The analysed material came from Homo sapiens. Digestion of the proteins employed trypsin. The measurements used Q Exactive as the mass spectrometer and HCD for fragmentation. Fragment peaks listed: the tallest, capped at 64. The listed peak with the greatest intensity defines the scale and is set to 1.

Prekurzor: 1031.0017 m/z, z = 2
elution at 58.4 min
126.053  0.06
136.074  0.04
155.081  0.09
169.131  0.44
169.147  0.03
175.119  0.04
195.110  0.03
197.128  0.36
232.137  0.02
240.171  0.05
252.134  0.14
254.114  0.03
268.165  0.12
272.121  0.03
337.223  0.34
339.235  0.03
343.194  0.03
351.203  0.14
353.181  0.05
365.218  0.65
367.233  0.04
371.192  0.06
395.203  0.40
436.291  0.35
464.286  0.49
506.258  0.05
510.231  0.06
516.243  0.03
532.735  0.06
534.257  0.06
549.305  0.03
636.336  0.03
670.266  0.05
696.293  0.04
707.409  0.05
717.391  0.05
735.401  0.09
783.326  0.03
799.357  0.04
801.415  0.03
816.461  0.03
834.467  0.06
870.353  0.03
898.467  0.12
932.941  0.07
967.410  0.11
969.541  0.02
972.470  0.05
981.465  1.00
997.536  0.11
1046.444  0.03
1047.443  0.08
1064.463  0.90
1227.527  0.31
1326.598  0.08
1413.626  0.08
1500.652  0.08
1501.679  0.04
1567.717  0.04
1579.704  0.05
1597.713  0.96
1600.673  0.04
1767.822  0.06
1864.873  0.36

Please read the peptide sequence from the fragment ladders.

The precursor, m/z 1031.0017 with charge state 2+, has neutral mass 2059.989 Da.

y-ion series, C-terminus onward, starting at 19.018 (water plus a proton):
y1 175.119: +156.101 = R
y2 232.137: +57.018 = G
y3 395.203: +163.066 = Y
y4 510.231: +115.028 = D
y ion 696.293: +186.062 = a gap, perhaps W, or A + D, or E + G
y ion 783.326: +87.033 = S
y ion 870.353: +87.027 = S
y ion 967.410: +97.057 = P
y ion 1064.463: +97.053 = P
y ion 1227.527: +163.064 = Y
y ion 1326.598: +99.071 = V
y ion 1413.626: +87.028 = S
y ion 1500.652: +87.026 = S
y ion 1597.713: +97.061 = P
y ion 1767.822: +170.109 = a gap, perhaps A + V, or G + L/I
y ion 1864.873: +97.051 = P
From: last y ion; to: whole peptide (MH+); difference: 196.12 = a gap, perhaps P + V

b series | from N-terminus | start H+ (1.007):
b2 197.128: +196.121 = a gap, perhaps P + V
b4 351.203: +154.075 = a gap, perhaps G + P
b5 464.286: +113.083 = L/I
b ion 735.401: +271.115 = a gap, perhaps D + R
b ion 834.467: +99.066 = V
b ion 997.536: +163.069 = Y

b 351.203 plus y 1767.822 differs from the neutral mass plus two protons by 57.02 = G

Reading, N- to C-terminus: <196.121>PGLPSSVYPPSS<186.062>DYGR (unresolved stretches are given as masses). Any L could be I.

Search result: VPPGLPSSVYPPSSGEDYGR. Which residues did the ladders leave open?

196.121 Da is VP, whose residues add up to 196.121.
186.062 Da is GE, whose residues add up to 186.064.
Whole peptide: calculated 2059.985 Da, measured 2059.989.

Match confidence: confident
Peak assignments: {"y(1)+": 175.119, "y(2)+": 232.137, "y(3)+": 395.203, "y(4)+": 510.231, "y(6)+": 696.293, "y(7)+": 783.326, "y(8)+": 870.353, "y(9)+": 967.410, "y(10)+": 1064.463, "y(10)++": 532.735, "y(11)+": 1227.527, "y(12)+": 1326.598, "y(13)+": 1413.626, "y(14)+": 1500.652, "y(15)+": 1597.713, "y(15)++": 799.357, "y(17)+": 1767.822, "y(18)+": 1864.873, "y(18)++": 932.941, "y(19)++": 981.465, "b(2)+": 197.128, "b(4)+": 351.203, "b(5)+": 464.286, "b(8)+": 735.401, "b(9)+": 834.467, "b(10)+": 997.536, "y(10)-H2O+": 1046.444, "y(10)-NH3+": 1047.443, "y(15)-H2O+": 1579.704, "b(8)-H2O+": 717.391, "b(9)-H2O+": 816.461, "a(2)+": 169.131, "a(5)+": 436.291, "a(8)+": 707.409, "a(10)+": 969.541, "internal PG": 155.081, "internal PPG": 252.134, "internal PGL": 268.165, "internal PPGL": 365.218, "internal PSSV": 371.192, "internal PSSVY": 534.257, "internal PPGLPS": 549.305, "immonium Y": 136.074}